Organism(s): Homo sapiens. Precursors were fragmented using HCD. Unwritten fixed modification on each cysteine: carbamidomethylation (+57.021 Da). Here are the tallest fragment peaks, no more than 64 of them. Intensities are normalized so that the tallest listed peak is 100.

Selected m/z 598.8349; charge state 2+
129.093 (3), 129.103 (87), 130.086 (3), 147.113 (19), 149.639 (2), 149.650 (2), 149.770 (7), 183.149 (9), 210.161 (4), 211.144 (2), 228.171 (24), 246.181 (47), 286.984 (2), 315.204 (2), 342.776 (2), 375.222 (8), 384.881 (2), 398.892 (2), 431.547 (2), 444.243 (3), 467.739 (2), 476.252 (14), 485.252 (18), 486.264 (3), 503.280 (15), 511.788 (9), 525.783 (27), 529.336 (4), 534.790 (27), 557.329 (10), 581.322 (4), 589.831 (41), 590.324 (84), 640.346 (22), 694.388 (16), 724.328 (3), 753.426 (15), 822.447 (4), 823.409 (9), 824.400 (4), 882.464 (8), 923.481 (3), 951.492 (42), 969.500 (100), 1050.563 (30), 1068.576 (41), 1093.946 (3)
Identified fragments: y1 +K at 147.113, y2 +V at 246.181, y3 +E at 375.222, y4 +Q at 503.280, y5 +H at 640.346, y6 +L at 753.426, y7 +E at 882.464, y8 +S at 969.500, y8 2+ at 485.252, y9 +V at 1068.576, y9 2+ at 534.790, b2 +KV at 228.171, b3 +S at 315.204, b4 +E at 444.243, b5 +L at 557.329, b6 +H at 694.388, b7 +Q at 822.447, b8 +E at 951.492, b8 2+ at 476.252, b9 +V at 1050.563, b9 2+ at 525.783, y1-H2O at 129.103, y1-NH3 at 130.086, y4-NH3 at 486.264, b2-H2O at 210.161, b2-NH3 at 211.144, b8-NH3 2+ at 467.739, a5 at 529.336, precursor-H2O 2+ at 589.831, precursor-NH3 2+ at 590.324
Likeliest peptide: KVSELHQEVK
Probability correct: 99%
Alternatives: none close
Theoretical neutral mass: 1195.6561 Da | Mass error: -0.7 ppm | Share of listed intensity explained: 91% | Source protein: Protein kinase C and casein kinase substrate in neurons protein 1 (PACSIN1, Q9BY11) | Position in protein: 93-102 | Species: Homo sapiens